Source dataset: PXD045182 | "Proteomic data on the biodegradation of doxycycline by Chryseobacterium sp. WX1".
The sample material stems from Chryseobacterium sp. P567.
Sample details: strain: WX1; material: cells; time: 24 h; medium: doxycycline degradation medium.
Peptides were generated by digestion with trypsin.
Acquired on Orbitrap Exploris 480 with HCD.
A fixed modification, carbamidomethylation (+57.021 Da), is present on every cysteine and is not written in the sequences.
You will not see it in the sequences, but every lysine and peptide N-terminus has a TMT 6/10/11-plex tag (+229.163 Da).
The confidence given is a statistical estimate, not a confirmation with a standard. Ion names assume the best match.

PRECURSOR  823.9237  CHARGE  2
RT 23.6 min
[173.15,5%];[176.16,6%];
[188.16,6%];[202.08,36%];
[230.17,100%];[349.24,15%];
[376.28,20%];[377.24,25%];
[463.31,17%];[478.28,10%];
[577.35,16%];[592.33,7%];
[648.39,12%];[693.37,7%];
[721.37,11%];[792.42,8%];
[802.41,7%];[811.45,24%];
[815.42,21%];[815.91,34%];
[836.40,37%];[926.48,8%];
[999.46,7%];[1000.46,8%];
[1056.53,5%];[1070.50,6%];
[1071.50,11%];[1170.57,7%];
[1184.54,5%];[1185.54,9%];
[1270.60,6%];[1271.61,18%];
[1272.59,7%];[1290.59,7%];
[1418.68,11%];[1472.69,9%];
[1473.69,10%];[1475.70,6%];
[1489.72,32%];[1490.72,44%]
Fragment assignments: 376.28: y1 +K; 463.31: y2 +S; 577.35: y3 +N; 648.39: y4 +A; 811.45: y5 +Y; 926.48: y6 +D; 1270.60: y9 +TNE; 377.24: b1 +F; 478.28: b2 +T; 592.33: b3 +N; 721.37: b4 +E; 836.40: b5 +D; 999.46: b6 +Y; 1070.50: b7 +A; 1184.54: b8 +N; 349.24: a1; 693.37: a4; 230.17: cleaved tag; 1000.46: b6 iso1
Best match: FTNEDYANSK
Estimated confidence: 99%
Mods: only the fixed ones | Formula: C67[13C]8H113N15[15N]2O24 | Theoretical neutral mass: 1645.8353 Da | Mass error: -1.5 ppm | Share of listed intensity explained: 53% | Backbone bonds with an ion: 9 of 9 | Precursor neutral mass: 1645.833 Da